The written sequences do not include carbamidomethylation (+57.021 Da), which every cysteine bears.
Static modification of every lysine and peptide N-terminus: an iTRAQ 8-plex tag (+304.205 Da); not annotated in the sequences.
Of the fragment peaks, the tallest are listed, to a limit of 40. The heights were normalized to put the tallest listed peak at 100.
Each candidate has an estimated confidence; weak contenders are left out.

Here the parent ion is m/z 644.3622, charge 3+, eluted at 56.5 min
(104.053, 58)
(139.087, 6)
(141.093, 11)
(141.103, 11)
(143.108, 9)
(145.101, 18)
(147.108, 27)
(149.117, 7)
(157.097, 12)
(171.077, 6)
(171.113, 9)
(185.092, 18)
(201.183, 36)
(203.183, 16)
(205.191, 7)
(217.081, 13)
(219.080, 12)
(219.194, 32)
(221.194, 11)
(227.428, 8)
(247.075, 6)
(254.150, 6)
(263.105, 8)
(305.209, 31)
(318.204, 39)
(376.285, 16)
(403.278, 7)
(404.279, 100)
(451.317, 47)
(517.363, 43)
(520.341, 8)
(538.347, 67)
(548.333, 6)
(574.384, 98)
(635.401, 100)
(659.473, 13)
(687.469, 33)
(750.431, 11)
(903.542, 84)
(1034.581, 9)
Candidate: VLGITDMFDPSK
How sure: 0.99
PTMs: only the fixed ones
Monoisotopic mass: 1930.0695 Da
Mass error: -2.5 ppm
Bonds covered: 10 of 11
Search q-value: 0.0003
From protein: Glia-derived nexin (SERPINE2, A0A452EUU7)
Residues: 310-321
Precursor neutral mass: 1930.065 Da
Order not fixed by the main ion series: T5-D6
Annotated peaks:
y(1): 451.317
y(2): 538.347
y(3): 635.401
y(3)^2: 318.204
y(4): 750.431
b(1): 404.279
b(2): 517.363
b(3): 574.384
b(4): 687.469
b(6): 903.542
b(7): 1034.581
y(2)-18: 520.341
a(1): 376.285
a(4): 659.473
int(PS-28): 157.097
int(LG): 171.113
int(PS): 185.092
int(TD): 217.081
int(DM-28): 219.080
int(DM): 247.075
M immonium: 104.053
intact tag: 305.209

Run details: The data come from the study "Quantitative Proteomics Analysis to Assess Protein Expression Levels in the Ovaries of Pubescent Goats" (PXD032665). Sample: Capra hircus. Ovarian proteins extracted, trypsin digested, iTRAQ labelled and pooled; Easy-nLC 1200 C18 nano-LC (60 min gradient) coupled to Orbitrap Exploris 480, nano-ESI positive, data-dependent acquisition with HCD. Conditions of this sample: strain: Anhui white goat; material: ovary; itraq mix: prepubertal and pubertal ovaries. Protease: trypsin.